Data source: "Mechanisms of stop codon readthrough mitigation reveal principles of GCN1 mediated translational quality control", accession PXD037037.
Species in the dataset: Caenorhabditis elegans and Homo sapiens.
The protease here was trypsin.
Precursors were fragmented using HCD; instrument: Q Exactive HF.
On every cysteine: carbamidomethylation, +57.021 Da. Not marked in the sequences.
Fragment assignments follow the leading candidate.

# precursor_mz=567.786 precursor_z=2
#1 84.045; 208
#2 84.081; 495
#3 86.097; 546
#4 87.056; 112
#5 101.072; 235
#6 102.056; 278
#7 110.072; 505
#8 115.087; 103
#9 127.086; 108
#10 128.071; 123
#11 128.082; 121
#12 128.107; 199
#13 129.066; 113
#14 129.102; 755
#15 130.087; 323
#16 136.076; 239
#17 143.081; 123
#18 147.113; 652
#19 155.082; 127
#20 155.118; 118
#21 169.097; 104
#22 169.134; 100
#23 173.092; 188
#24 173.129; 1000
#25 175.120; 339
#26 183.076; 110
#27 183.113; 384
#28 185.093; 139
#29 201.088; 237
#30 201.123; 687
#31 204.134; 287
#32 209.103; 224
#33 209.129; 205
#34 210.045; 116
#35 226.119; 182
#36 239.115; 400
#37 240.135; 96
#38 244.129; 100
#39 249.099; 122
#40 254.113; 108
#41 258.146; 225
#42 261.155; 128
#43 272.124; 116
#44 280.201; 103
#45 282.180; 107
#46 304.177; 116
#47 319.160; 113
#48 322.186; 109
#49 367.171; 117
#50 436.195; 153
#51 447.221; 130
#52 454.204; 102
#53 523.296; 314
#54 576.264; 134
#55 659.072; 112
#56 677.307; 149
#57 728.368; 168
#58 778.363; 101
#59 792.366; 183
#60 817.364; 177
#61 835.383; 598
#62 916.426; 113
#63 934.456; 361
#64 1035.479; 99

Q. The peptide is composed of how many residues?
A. Length: 11 residues.

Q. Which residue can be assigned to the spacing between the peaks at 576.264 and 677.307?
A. Spacing 101.043 -> threonine (T), residue mass 101.048.

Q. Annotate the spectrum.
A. 84.045 E-H2O immonium; 84.081 K-NH3 immonium; 101.072 Q immonium; 102.056 E immonium; 129.102 y1-H2O; 130.087 y1-NH3; 147.113 y1; 173.129 a2; 183.113 b2-H2O; 201.123 b2; 204.134 y2; 240.135 int. TVG-H2O; 258.146 int. TVG; 282.180 b3-H2O; 319.160 y3; 447.221 y4; 576.264 y5; 677.307 y6; 778.363 y7; 817.364 y8-H2O; 835.383 y8; 916.426 y9-H2O; 934.456 y9; 1035.479 y10

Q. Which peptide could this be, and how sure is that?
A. {"VTVGTTEQDGK": "99%"}

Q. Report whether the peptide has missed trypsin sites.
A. Missed cleavages: none.

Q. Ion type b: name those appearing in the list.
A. b2.

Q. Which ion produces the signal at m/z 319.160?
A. m/z 319.160: y3, the last 3 residues (DGK), charge 1+.

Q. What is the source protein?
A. Inositol polyphosphate 5-phosphatase (inpp-5K, P34370, Caenorhabditis elegans), residues 230 to 240.